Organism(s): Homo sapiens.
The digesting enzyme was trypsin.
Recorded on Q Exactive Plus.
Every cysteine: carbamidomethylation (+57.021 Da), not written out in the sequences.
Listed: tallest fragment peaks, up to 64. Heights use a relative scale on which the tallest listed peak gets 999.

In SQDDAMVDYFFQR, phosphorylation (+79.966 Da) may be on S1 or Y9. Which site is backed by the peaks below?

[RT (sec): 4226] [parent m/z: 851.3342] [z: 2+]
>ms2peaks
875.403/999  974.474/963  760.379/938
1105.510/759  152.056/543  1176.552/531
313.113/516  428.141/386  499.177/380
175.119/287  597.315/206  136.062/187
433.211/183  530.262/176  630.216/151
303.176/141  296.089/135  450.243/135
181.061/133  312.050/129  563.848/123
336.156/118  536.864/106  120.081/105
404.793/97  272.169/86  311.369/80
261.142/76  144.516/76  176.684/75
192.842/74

Checked against y5 at 760.379, y6 at 875.403 and y7 at 974.474: S1 fits, no fit for Y9. The modification is located at S1, i.e. S(ph)QDDAMVDYFFQR.

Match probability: 0.99
Matched peaks: 875.40 -> y6; 974.47 -> y7; 760.38 -> y5; 1105.51 -> y8; 1176.55 -> y9; 313.11 -> b3-H3PO4; 428.14 -> b4-H3PO4; 499.18 -> b5-H3PO4; 175.12 -> y1; 597.32 -> y4; 433.21 -> y3-NH3; 630.22 -> b6-H3PO4; 303.18 -> y2; 450.24 -> y3; 120.08 -> imm F